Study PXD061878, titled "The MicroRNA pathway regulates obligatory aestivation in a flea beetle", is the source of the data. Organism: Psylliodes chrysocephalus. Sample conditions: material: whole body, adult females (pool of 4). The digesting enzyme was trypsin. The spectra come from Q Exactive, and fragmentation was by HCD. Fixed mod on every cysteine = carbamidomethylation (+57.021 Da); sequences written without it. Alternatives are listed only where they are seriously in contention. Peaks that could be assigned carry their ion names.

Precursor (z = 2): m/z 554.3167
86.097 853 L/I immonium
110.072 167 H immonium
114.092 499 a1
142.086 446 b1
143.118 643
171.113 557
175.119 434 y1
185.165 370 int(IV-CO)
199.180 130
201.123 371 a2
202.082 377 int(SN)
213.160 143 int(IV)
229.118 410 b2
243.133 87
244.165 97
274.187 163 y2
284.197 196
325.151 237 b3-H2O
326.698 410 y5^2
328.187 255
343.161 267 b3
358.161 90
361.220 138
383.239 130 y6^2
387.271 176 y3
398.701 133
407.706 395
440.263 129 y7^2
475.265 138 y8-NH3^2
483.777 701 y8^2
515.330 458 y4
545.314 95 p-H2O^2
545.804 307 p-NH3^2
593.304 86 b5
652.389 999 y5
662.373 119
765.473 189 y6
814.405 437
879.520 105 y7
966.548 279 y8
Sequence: (+42.01)-VSNIHQIVR
Certainty: near certain
Calculated monoisotopic mass: 1106.6196 Da | Matched intensity: 73% | Protein's organism: Psylliodes chrysocephalus | Precursor neutral mass: 1106.619 Da